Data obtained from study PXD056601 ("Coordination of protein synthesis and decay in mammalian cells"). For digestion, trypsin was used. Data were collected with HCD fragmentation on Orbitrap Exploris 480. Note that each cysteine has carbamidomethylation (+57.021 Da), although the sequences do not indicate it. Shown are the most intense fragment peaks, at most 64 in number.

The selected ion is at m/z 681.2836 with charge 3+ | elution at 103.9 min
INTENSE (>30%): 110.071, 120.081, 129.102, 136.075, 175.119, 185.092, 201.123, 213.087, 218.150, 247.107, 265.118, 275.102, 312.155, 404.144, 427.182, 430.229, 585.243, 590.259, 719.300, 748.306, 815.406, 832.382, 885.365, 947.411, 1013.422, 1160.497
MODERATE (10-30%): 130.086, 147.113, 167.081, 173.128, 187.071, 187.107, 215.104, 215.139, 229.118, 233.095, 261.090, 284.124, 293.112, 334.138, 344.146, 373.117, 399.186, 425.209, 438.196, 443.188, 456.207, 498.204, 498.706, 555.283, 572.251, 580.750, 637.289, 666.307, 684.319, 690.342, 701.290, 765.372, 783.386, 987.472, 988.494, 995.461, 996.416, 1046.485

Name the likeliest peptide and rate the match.
EYEMESLFQHYCYSR
Estimated probability: 99%

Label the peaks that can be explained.
110.071: imm. H, 120.081: imm. F, 136.075: imm. Y, 173.128: int SL-CO, 175.119: y1, 201.123: int SL, 233.095: int EM-CO, 261.090: int EM, 265.118: a2, 275.102: b2-H2O, 293.112: b2, 404.144: b3-H2O, 425.209: y3, 443.188: y6²⁺, 498.706: y7-NH3²⁺, 580.750: y8²⁺, 585.243: y4, 637.289: y9²⁺, 748.306: y5, 885.365: y6, 1013.422: y7, 1160.497: y8
Looks chimeric with: GPSVDVEVPDVDLECPDAK (3+), giving 147.113: y1, 218.150: y2, 430.229: y4, 456.207: b5, 590.259: y5, 684.319: b7, 719.300: y6, 783.386: b8, 832.382: y7, 947.411: y8, 995.461: b10, 1046.485: y9